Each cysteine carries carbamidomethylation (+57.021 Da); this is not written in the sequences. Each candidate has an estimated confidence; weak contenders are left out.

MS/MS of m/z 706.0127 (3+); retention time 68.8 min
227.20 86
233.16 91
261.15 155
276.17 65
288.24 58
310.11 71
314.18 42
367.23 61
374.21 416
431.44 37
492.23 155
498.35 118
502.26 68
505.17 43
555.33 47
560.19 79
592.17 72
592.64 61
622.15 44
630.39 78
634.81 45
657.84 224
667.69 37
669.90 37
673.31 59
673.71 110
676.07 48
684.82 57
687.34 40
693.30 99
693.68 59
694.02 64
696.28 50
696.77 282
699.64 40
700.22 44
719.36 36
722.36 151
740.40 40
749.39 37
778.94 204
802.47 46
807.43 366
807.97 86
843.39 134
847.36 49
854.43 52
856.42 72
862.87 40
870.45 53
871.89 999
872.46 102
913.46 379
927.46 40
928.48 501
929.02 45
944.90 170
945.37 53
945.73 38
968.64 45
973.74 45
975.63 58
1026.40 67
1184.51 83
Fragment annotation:
- y2, 276.17
- y12++, 657.84
- y13++, 722.36
- y14++, 778.94
- y15++, 843.39
- y16++, 871.89
- y17++, 928.48
- b2, 261.15
- b3, 374.21
- b4, 431.44
- b5, 560.19
- b6, 673.31
- b7, 802.47
- b13++, 693.30
- b9-H2O++, 498.35
- a2, 233.16
Shortlist:
- M(+15.99)LIGELEPNEGEGRGEITR	good
Modifications: oxidation on M1 | Precursor mass error: -4.9 ppm | Intensity explained: 47% | Backbone bonds with an ion: 8 of 18 | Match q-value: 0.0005 | Protein: ABC transporter domain-containing protein (AB1Y20_005507, A0AB34J6F6) | Neutral mass: 2115.016 Da

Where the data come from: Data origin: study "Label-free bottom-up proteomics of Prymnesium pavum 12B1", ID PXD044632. The biological source of the sample is Prymnesium parvum. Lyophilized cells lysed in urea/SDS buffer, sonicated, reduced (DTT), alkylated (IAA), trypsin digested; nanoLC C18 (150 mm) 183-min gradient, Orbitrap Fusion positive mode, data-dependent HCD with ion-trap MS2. Conditions of this sample: strain: 12B1; material: lyophilized cell pellet; extract: tryptic peptides (urea/SDS lysate). Proteins were subjected to digestion with trypsin. Acquired on Orbitrap Fusion with CID. Fragment m/z values are accurate only to about 0.5.